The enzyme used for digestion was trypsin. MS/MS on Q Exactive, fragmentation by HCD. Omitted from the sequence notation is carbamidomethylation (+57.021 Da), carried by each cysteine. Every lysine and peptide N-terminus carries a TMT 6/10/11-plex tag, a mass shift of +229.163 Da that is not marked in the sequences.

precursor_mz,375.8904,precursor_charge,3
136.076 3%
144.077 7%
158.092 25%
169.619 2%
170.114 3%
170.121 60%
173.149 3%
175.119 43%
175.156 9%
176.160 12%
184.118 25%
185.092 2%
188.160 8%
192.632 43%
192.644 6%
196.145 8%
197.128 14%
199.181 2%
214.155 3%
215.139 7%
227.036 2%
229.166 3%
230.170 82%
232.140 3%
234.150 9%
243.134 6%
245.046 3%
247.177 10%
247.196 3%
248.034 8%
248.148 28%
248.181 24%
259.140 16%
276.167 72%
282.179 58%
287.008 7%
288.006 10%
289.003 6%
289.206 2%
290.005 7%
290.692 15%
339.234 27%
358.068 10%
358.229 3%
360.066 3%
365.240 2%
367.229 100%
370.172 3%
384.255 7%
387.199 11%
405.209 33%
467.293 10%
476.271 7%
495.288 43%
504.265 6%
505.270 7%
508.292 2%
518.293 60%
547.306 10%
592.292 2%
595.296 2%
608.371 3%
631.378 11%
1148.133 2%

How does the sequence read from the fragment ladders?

The precursor at m/z 375.8904, charge 3+, has a neutral mass of 1124.649 Da.

y ladder as read from the C-terminus, with water plus a proton (19.018) as the base:
y1 175.119: +156.101 = R
y2 276.167: +101.048 = T
y3 405.209: +129.042 = maybe E
y4 518.293: +113.084 = L/I
y5 631.378: +113.085 = L/I
From the final y ion to the whole peptide (MH+): 494.28 = a gap that may be H + Q, after taking off the terminal +229.16 (this step gives no order)

Take a proton (1.007) as the start and read the b series from the N-terminus:
b1 367.229: +366.222 = H with the terminal +229.16
b2 495.288: +128.059 = Q
b3 608.371: +113.083 = L/I

Partial sequence: HQLL(129.042 Da)TR. Any L could be I.

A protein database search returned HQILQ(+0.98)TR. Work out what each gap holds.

129.042 Da is Q(+0.98), whose residues add up to 129.043.
Its calculated mass is 1124.650 Da, and the precursor gives 1124.649.

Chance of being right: 99%
Ion assignments: 158.092 [y1-NH3], 175.119 [y1], 184.118 [b1^2], 215.139 [int LQ(+0.98)-CO], 230.170 [cleaved tag], 243.134 [int LQ(+0.98)], 248.148 [b2^2], 259.140 [y2-NH3], 276.167 [y2], 339.234 [a1], 367.229 [b1], 387.199 [y3-H2O], 405.209 [y3], 467.293 [a2], 495.288 [b2], 518.293 [y4], 608.371 [b3], 631.378 [y5]